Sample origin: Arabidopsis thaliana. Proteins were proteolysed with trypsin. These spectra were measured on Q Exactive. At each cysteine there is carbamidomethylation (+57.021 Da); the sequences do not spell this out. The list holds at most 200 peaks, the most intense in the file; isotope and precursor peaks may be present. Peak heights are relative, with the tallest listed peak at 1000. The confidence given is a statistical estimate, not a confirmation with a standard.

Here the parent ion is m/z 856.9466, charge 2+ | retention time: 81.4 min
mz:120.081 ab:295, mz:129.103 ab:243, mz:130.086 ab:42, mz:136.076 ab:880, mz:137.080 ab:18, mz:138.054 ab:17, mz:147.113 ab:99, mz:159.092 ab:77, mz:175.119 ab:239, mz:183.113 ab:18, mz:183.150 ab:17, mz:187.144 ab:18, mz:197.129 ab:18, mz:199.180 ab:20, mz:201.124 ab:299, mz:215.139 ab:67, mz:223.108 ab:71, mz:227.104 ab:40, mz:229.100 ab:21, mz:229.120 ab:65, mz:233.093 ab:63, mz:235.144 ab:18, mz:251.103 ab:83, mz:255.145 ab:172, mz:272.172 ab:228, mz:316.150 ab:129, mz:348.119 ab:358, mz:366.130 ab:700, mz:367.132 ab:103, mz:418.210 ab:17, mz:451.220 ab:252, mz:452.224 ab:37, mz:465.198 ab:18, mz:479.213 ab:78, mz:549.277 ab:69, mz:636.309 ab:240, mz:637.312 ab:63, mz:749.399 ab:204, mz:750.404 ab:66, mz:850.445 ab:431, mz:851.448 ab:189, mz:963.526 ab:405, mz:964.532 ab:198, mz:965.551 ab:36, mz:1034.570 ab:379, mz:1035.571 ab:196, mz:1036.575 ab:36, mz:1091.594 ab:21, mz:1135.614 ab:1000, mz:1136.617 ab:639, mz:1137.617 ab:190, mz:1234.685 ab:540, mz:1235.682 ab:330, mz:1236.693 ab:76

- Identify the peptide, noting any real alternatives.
  YSDIVTALTLSNYPR
ID confidence: 99%

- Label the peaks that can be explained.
  y1 at 175.119, y2 at 272.172, y4 at 549.277, y5 at 636.309, y6 at 749.399, y7 at 850.445, y8 at 963.526, y9 at 1034.570, y10 at 1135.614, y11 at 1234.685, b2 at 251.103, b3 at 366.130, b4 at 479.213, y2-17 at 255.145, y3-17 at 418.210, b2-18 at 233.093, b3-18 at 348.119, a2 at 223.108, a4 at 451.220, VT-18 internal at 183.113, LT-28 internal at 187.144, LT-18 internal at 197.129, VT internal at 201.124, LT internal at 215.139, DI internal at 229.120, SDI internal at 316.150, imm Y at 136.076, imm Y isotope at 137.080, b3 isotope at 367.132, a4 isotope at 452.224, y5 isotope at 637.312, y6 isotope at 750.404, y7 isotope at 851.448, y8 isotope at 964.532, y9 isotope at 1035.571, y9 2nd isotope at 1036.575, y10 isotope at 1136.617, y10 2nd isotope at 1137.617, y11 isotope at 1235.682, y11 2nd isotope at 1236.693

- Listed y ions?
  y1, y2, y4, y5, y6, y7, y8, y9, y10 and y11.

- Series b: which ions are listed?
  b2, b3 and b4.

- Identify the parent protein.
  Vacuolar protein sorting-associated protein 35B (VPS35B, F4I0P8), residues 404 to 418; the same sequence is also encoded elsewhere (other genes: 3).